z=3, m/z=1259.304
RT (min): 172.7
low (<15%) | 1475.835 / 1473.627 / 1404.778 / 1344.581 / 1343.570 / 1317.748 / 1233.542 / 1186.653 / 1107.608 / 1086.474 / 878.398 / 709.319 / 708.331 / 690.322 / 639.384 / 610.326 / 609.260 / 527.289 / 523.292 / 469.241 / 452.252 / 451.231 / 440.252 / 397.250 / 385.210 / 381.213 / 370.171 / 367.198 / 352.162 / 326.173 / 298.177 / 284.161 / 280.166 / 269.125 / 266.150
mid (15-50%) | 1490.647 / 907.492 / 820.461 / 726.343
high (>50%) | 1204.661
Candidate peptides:
* EQPGNTVSTGQEDFPSVLLETAASLPSLSPLSAASFK: 90%
Modifications: none
Chemical formula: C166H263N41O59
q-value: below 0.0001
Precursor neutral mass: 3774.890 Da
Stretches of unproven order: E1-V7, S8-D13, P15-A23, S27-L28, P30-L31, S35-K37
Marked peaks: 381.21 = y3, 452.25 = y4, 523.29 = y5, 610.33 = y6, 820.46 = y8, 907.49 = y9, 1107.61 = y11, 1204.66 = y12, 1317.75 = y13, 1404.78 = y14, 726.34 = b7, 1343.57 = b13, 1490.65 = b14, 1186.65 = y12-H2O, 609.26 = b6-H2O, 708.33 = b7-H2O, 709.32 = b7-NH3, 1473.63 = b14-NH3, 266.15 = internal PSV-H2O, 269.13 = internal PGN, 280.17 = internal SLP-H2O, 284.16 = internal PSV, 298.18 = internal SLP, 370.17 = internal PGNT, 385.21 = internal SLPS, 440.25 = internal PLSAA, 469.24 = internal PGNTV, 1344.58 = b13 M+1

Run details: Species sampled: Felis catus. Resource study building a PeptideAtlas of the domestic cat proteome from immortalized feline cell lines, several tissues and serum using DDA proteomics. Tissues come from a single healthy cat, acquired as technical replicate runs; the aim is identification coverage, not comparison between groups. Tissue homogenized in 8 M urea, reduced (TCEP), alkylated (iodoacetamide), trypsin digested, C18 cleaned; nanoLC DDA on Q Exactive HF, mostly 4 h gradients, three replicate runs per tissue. Conditions of this sample: material: brain tissue; health: healthy. Cleaved with trypsin. The spectra come from Q Exactive HF, and fragmentation was by HCD.